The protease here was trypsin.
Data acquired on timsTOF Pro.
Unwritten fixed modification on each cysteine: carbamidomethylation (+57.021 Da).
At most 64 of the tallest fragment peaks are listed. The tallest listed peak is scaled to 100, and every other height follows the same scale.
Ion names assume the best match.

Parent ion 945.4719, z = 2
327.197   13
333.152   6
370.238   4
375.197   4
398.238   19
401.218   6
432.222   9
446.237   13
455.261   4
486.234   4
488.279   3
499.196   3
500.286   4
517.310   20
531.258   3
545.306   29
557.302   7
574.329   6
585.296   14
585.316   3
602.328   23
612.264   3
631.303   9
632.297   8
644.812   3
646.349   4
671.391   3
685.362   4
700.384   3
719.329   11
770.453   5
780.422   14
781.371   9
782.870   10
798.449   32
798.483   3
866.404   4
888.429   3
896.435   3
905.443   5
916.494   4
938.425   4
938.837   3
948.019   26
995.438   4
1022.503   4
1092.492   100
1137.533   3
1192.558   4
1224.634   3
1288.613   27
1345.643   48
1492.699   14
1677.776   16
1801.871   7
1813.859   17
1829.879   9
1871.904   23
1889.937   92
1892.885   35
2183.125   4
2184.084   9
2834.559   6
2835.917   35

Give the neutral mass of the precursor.
Subtract 1.00728 from the m/z and multiply the result by 2: 1888.929 Da.

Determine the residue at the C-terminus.
Arginine (R).

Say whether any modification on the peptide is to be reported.
None.

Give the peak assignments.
[(375.197, "y_3"), (446.237, "y_4"), (632.297, "y_6"), (719.329, "y_7"), (866.404, "y_8"), (995.438, "y_9"), (1092.492, "y_10"), (1288.613, "y_12"), (644.812, "y_12++"), (1345.643, "y_13"), (1492.699, "y_14"), (1677.776, "y_16"), (327.197, "b_3"), (398.238, "b_4"), (545.306, "b_5"), (602.328, "b_6"), (798.449, "b_8"), (585.296, "b_6-NH3"), (517.310, "a_5"), (574.329, "a_6"), (770.453, "a_8"), (1889.937, "parent"), (333.152, "int(NAF)"), (401.218, "int(FGPV)")]

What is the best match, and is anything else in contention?
VLNAFGPVPEFSGEAAER (high, 99%)

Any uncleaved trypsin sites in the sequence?
No.